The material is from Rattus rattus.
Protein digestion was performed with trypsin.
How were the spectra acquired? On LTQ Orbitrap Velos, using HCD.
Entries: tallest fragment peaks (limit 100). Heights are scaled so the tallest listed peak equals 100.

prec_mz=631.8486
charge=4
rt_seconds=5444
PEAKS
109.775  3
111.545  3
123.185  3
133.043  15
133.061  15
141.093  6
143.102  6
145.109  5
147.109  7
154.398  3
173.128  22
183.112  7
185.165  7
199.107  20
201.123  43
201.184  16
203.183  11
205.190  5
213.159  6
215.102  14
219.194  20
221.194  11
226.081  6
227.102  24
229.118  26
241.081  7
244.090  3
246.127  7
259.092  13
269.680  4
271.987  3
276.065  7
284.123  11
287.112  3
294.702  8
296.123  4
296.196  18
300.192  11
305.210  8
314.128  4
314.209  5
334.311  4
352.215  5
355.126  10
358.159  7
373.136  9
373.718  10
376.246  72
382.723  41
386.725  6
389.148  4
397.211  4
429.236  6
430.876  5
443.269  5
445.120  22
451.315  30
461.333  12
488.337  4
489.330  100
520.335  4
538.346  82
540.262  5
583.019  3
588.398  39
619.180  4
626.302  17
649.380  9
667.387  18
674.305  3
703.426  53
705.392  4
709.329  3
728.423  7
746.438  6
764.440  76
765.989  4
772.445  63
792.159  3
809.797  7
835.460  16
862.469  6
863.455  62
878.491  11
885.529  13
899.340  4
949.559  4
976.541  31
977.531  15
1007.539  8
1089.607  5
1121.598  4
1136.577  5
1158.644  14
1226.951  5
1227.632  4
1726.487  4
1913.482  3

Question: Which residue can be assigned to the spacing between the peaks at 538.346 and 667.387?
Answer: For a gap of 129.041, the match is glutamate (E), with residue mass 129.043.

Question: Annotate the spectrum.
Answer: 133.043 -> imm(C(cam)) | 173.128 -> internal-IS-CO | 183.112 -> internal-IS-H2O | 185.165 -> internal-IV-CO | 199.107 -> internal-PE-CO | 201.123 -> internal-IS | 213.159 -> internal-IV | 215.102 -> internal-VD | 226.081 -> internal-EN-H2O | 227.102 -> internal-PE | 229.118 -> internal-VE | 241.081 -> internal-EE-H2O | 244.090 -> internal-EN | 259.092 -> internal-EE | 269.680 -> y(2)++ | 276.065 -> internal-DC(+57.02) | 296.123 -> internal-PES-H2O | 296.196 -> internal-IIS-H2O | 300.192 -> internal-SIV | 305.210 -> whole tag | 314.128 -> internal-PES | 314.209 -> internal-IIS | 355.126 -> internal-EEN-H2O | 358.159 -> internal-VEE | 373.136 -> internal-EEN | 373.718 -> y(4)-H2O++ | 376.246 -> b(1) | 382.723 -> y(4)++ | 389.148 -> internal-DC(+57.02)I | 429.236 -> internal-SIVE | 451.315 -> y(1) | 461.333 -> a(2) | 489.330 -> b(2) | 520.335 -> y(2)-H2O | 538.346 -> y(2) | 588.398 -> b(3) | 649.380 -> y(3)-H2O | 667.387 -> y(3) | 703.426 -> b(4) | 746.438 -> y(4)-H2O | 764.440 -> y(4) | 835.460 -> a(5) | 863.455 -> b(5) | 878.491 -> y(5) | 976.541 -> b(6) | 977.531 -> b(6) isotope | 1089.607 -> b(7) | 1136.577 -> y(7) | 1158.644 -> b(8)-H2O

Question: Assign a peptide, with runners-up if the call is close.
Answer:
1) (+304.21)-AIVDC(+57.02)IISIVEENPESK(+304.21)	99%

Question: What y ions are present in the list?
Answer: y1, y2, y3, y4, y5 and y7.

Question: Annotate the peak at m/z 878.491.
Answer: Ion: y(5). m/z: 878.491. Corresponds to the last 5 residues (NPESK), charge 1+.

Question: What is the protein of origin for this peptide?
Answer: Coatomer subunit gamma-2 (Copg2, D4ABY2, Rattus norvegicus), residues 415 to 431.